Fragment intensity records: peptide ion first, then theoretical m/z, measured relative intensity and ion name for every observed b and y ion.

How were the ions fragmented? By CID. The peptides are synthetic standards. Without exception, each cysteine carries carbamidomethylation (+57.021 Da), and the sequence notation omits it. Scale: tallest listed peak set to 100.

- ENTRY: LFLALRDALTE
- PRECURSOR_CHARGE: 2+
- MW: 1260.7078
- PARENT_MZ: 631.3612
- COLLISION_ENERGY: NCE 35
m/z 249.108: 35 (y2)
m/z 261.160: 10 (b2)
m/z 362.192: 8 (y3)
m/z 374.244: 7 (b3)
m/z 409.224: 1 (y7^2)
m/z 415.250: 2 (b7^2)
m/z 433.229: 1 (y4)
m/z 445.281: 7 (b4)
m/z 450.769: 2 (b8^2)
m/z 501.285: 18 (y9^2)
m/z 507.311: 7 (b9^2)
m/z 548.256: 4 (y5)
m/z 557.835: 55 (b10^2)
m/z 558.365: 55 (b5)
m/z 574.819: 1 (y10^2)
m/z 704.357: 13 (y6)
m/z 714.466: 10 (b6)
m/z 817.441: 15 (y7)
m/z 829.493: 4 (b7)
m/z 888.479: 19 (y8)
m/z 900.530: 31 (b8)
m/z 1001.563: 31 (y9)
m/z 1013.614: 100 (b9)
m/z 1114.662: 18 (b10)
m/z 1148.631: 1 (y10)

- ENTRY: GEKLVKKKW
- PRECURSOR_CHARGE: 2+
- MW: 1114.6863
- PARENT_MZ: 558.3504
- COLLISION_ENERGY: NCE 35
m/z 187.071: 1 (b2)
m/z 205.097: 4 (y1)
m/z 315.166: 4 (b3)
m/z 333.192: 11 (y2)
m/z 344.729: 1 (y5^2)
m/z 392.258: 3 (b7^2)
m/z 401.271: 1 (y6^2)
m/z 428.250: 15 (b4)
m/z 456.305: 100 (b8^2)
m/z 461.287: 9 (y3)
m/z 465.318: 44 (y7^2)
m/z 527.319: 16 (b5)
m/z 529.840: 1 (y8^2)
m/z 589.382: 12 (y4)
m/z 655.414: 7 (b6)
m/z 688.450: 19 (y5)
m/z 783.509: 16 (b7)
m/z 801.535: 15 (y6)
m/z 911.604: 7 (b8)
m/z 929.629: 4 (y7)

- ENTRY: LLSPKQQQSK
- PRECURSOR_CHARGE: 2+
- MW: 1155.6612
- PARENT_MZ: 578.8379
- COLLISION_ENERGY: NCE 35
m/z 227.175: 9 (b2)
m/z 234.145: 3 (y2)
m/z 270.181: 1 (b5^2)
m/z 314.207: 6 (b3)
m/z 362.203: 1 (y3)
m/z 373.711: 9 (y6^2)
m/z 398.240: 1 (b7^2)
m/z 411.260: 1 (b4)
m/z 422.238: 37 (y7^2)
m/z 462.269: 1 (b8^2)
m/z 465.754: 100 (y8^2)
m/z 490.262: 3 (y4)
m/z 505.785: 1 (b9^2)
m/z 522.296: 7 (y9^2)
m/z 539.355: 2 (b5)
m/z 618.321: 6 (y5)
m/z 667.414: 2 (b6)
m/z 746.416: 4 (y6)
m/z 795.472: 2 (b7)
m/z 843.468: 35 (y7)
m/z 923.531: 3 (b8)
m/z 930.500: 23 (y8)
m/z 1010.563: 3 (b9)
m/z 1043.584: 1 (y9)

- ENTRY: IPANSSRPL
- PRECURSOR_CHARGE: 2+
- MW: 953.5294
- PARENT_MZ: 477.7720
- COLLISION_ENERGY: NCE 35
m/z 211.144: 3 (b2)
m/z 229.155: 3 (y2)
m/z 280.164: 1 (y5^2)
m/z 282.181: 2 (b3)
m/z 337.185: 1 (y6^2)
m/z 363.698: 3 (b7^2)
m/z 372.704: 1 (y7^2)
m/z 385.256: 2 (y3)
m/z 396.224: 2 (b4)
m/z 412.225: 23 (b8^2)
m/z 421.230: 100 (y8^2)
m/z 472.288: 3 (y4)
m/z 483.256: 1 (b5)
m/z 559.320: 5 (y5)
m/z 570.288: 1 (b6)
m/z 673.363: 9 (y6)
m/z 726.389: 3 (b7)
m/z 744.400: 12 (y7)
m/z 823.442: 1 (b8)
m/z 841.453: 5 (y8)

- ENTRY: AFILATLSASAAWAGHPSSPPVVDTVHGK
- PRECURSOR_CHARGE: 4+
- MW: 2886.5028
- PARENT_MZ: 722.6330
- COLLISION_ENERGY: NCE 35
m/z 204.134: 1 (y2)
m/z 219.113: 10 (b2)
m/z 219.450: 10 (y6^3)
m/z 252.473: 1 (y7^3)
m/z 271.158: 1 (y5^2)
m/z 285.496: 1 (y8^3)
m/z 328.672: 1 (y6^2)
m/z 332.197: 28 (b3)
m/z 341.193: 2 (y3)
m/z 350.198: 1 (y10^3)
m/z 378.206: 2 (y7^2)
m/z 379.208: 1 (y11^3)
m/z 408.219: 1 (y12^3)
m/z 427.740: 1 (y8^2)
m/z 440.262: 1 (y4)
m/z 440.570: 1 (y13^3)
m/z 445.281: 19 (b4)
m/z 476.267: 2 (y9^2)
m/z 486.256: 4 (y14^3)
m/z 505.263: 7 (y15^3)
m/z 516.318: 23 (b5)
m/z 524.793: 23 (y10^2)
m/z 541.309: 4 (y5)
m/z 568.309: 3 (y11^2)
m/z 590.969: 28 (y17^3)
m/z 614.648: 33 (y18^3)
m/z 617.366: 17 (b6)
m/z 656.336: 12 (y6)
m/z 660.351: 24 (y13^2)
m/z 728.881: 4 (y14^2)
m/z 730.450: 8 (b7)
m/z 755.405: 8 (y7)
m/z 757.722: 100 (y23^3)
m/z 792.910: 20 (y16^2)
m/z 817.482: 24 (b8)
m/z 833.441: 1 (b17^2)
m/z 854.473: 13 (y8)
m/z 876.957: 8 (b18^2)
m/z 885.950: 60 (y17^2)
m/z 888.519: 8 (b9)
m/z 895.466: 1 (b27^3)
m/z 914.473: 2 (b28^3)
m/z 920.473: 3 (b19^2)
m/z 921.468: 39 (y18^2)
m/z 939.496: 5 (y28^3)
m/z 951.526: 8 (y9)
m/z 956.987: 20 (y19^2)
m/z 968.999: 4 (b20^2)
m/z 975.551: 8 (b10)
m/z 1000.503: 28 (y20^2)
m/z 1017.526: 1 (b21^2)
m/z 1036.021: 8 (y21^2)
m/z 1046.588: 1 (b11)
m/z 1048.579: 3 (y10)
m/z 1079.537: 25 (y22^2)
m/z 1116.594: 1 (b23^2)
m/z 1117.625: 3 (b12)
m/z 1135.611: 2 (y11)
m/z 1136.079: 2 (y23^2)
m/z 1186.603: 2 (y24^2)
m/z 1222.122: 1 (y25^2)
m/z 1222.643: 1 (y12)
m/z 1224.632: 1 (b25^2)
m/z 1274.166: 1 (b26^2)
m/z 1278.664: 1 (y26^2)
m/z 1303.704: 1 (b13)
m/z 1319.695: 1 (y13)
m/z 1335.206: 1 (y27^2)
m/z 1374.742: 2 (b14)
m/z 1431.763: 1 (b15)
m/z 1568.822: 1 (b16)
m/z 1839.939: 1 (b19)